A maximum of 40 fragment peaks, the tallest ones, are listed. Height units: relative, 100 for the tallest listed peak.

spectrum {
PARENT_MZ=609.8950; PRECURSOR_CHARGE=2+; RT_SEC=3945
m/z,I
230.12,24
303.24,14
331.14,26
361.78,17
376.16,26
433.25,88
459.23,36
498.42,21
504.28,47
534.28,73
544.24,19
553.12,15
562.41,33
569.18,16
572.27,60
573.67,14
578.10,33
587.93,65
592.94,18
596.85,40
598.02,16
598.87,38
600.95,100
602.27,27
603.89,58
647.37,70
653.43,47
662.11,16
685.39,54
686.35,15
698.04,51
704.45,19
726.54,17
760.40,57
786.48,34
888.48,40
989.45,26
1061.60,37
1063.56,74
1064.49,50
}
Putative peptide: [TMT6plex]-TQILTGK[TMT6plex]
Probability: 0.99
Modifications: a TMT 6/10/11-plex tag on the N-terminus and a TMT 6/10/11-plex tag on K7
Mass error: +0.4 ppm
Bond coverage: 6 of 6
Protein's organism: Homo sapiens
Precursor neutral mass: 1217.775 Da
Stretches of unproven order: none
Assigned peaks: 376.16 [y1]; 433.25 [y2]; 534.28 [y3]; 647.37 [y4]; 760.40 [y5]; 888.48 [y6]; 331.14 [b1]; 459.23 [b2]; 572.27 [b3]; 685.39 [b4]; 786.48 [b5]; 303.24 [a1]; 544.24 [a3]; 600.95 [parent-H2O 2+]; 686.35 [b4 iso1]

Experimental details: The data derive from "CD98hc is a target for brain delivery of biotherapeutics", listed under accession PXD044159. The sample comes from Homo sapiens. Proteolysis was carried out with trypsin. Peptides were fragmented with CID and the spectra were recorded on Orbitrap Fusion. Fragment tolerance: 0.5 m/z.